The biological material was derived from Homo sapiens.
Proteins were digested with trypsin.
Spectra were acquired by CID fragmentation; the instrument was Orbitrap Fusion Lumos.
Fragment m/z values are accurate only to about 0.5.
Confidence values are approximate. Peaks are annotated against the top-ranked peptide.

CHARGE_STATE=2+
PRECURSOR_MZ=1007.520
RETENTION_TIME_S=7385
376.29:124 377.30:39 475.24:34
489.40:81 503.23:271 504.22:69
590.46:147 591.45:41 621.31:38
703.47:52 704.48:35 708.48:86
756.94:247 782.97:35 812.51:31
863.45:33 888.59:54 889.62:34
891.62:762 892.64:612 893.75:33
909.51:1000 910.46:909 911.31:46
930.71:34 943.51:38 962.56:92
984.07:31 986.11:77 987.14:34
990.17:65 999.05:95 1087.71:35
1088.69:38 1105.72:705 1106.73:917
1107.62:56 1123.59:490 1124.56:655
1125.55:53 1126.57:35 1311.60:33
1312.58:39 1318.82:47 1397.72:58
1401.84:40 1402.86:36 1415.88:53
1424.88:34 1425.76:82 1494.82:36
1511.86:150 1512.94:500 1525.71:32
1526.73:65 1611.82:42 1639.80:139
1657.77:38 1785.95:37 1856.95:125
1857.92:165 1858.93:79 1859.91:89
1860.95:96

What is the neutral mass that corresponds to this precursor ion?
2013.025 Da, the result of (m/z minus 1.00728) times 2.

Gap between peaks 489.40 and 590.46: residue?
Subtraction gives 101.06, which matches the residue mass of threonine (T) (101.05).

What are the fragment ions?
376.29 y1+ +K(tmt) | 489.40 y2+ +L | 590.46 y3+ +T | 703.47 y4+ +I | 891.62 y6+ +GM | 1105.72 y8+ +VD | 1511.86 y12+ | 503.23 b4+ | 909.51 b8+ | 1123.59 b10+ +VD | 1311.60 b12+ +GM | 1525.71 b14+ +IT | 1087.71 y8-H2O+ | 1088.69 y8-NH3+ | 1397.72 y11-NH3+ | 1494.82 y12-NH3+ | 475.24 a4+ | 377.30 y1+ isotope | 504.22 b4+ isotope | 591.45 y3+ isotope

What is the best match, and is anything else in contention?
(ac)-SC(cam)GRPPPDVDGMITLK(tmt)
Match confidence: 0.99
Other possibilities: none found

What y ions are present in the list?
y1, y2, y3, y4, y6, y8 and y12.

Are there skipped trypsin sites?
Zero missed sites.